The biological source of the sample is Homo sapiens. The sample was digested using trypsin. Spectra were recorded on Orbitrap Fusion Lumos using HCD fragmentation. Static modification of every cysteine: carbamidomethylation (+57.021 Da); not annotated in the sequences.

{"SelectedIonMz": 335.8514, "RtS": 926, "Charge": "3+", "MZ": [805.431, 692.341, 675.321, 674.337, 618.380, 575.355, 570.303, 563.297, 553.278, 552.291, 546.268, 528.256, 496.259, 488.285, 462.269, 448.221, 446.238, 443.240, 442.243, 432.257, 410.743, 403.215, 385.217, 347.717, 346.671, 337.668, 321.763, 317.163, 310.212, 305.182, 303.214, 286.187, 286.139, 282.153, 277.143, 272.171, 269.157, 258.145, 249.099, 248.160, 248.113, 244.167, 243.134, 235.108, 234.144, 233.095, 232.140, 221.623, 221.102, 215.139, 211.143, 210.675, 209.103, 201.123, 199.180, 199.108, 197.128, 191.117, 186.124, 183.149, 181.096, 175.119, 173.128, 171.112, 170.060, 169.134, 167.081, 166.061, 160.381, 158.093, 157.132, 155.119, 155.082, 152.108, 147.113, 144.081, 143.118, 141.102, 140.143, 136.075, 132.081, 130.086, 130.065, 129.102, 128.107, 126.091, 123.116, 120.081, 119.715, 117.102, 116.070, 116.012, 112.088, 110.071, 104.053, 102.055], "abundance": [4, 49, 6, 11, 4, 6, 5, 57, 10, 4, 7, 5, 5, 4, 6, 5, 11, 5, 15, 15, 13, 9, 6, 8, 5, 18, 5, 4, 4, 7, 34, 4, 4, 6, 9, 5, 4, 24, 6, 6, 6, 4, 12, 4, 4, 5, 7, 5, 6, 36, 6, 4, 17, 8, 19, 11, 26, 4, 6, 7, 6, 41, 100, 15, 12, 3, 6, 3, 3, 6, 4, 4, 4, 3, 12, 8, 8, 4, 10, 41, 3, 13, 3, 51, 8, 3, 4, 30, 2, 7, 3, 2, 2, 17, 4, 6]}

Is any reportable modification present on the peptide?
No, there is none to report.

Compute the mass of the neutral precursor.
1004.532 Da = 3 × (m/z − 1.00728).

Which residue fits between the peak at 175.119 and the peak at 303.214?
Delta = 128.095; match: lysine (K) (residue mass 128.095).

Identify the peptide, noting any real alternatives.
SLLEMEKR
Match confidence: 99%
Also possible: n/a

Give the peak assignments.
m/z 175.119: y1
m/z 303.214: y2
m/z 152.108: y2²⁺
m/z 432.257: y3
m/z 563.297: y4
m/z 282.153: y4²⁺
m/z 692.341: y5
m/z 346.671: y5²⁺
m/z 805.431: y6
m/z 403.215: y6²⁺
m/z 201.123: b2
m/z 158.093: y1-NH3
m/z 286.187: y2-NH3
m/z 546.268: y4-NH3
m/z 337.668: y5-H2O²⁺
m/z 173.128: a2
m/z 102.055: Imm-E
m/z 104.053: Imm-M
m/z 112.088: Imm-R-NH3

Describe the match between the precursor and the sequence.
Taking 335.8514 as the calculated m/z, the error equals -0.1 ppm.

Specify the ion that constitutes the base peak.
At m/z 173.128: a2, corresponding to the first 2 residues (SL), charge 1+, minus CO.

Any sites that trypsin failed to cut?
1 missed: after K7.

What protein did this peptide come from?
Protein phosphatase 1 regulatory subunit 12A (PPP1R12A, O14974), residues 978 to 985.